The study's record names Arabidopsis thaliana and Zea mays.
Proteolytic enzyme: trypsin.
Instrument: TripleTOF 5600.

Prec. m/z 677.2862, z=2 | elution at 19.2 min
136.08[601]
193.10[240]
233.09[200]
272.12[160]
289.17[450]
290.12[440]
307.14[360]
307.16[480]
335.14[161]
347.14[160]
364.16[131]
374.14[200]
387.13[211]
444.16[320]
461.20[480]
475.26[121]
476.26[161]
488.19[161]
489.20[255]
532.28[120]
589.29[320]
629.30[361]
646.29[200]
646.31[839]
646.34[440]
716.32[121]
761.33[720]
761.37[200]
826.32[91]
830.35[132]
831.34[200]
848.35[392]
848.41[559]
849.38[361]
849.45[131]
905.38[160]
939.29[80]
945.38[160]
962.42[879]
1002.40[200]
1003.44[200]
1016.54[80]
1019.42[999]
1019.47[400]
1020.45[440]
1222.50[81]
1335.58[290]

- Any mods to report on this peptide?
  No, none to report.

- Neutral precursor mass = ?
  1352.558 Da, where the mass equals 2 times (m/z − 1.00728).

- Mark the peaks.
  y2 = 289.17, y3 = 475.26, y4 = 589.29, y5 = 646.31, y6 = 761.33, y7 = 848.35, y8 = 962.42, y9 = 1019.42, b4 = 335.14, y5-17 = 629.30, y7-18 = 830.35, y7-17 = 831.34, y8-17 = 945.38, y9-17 = 1002.40, y11-17 = 1222.50, b5-18 = 374.14, b6-18 = 488.19, b6-17 = 489.20, a4 = 307.14

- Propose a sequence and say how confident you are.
  GGGYGNSDGNWRN
Assignment confidence: confident, 99%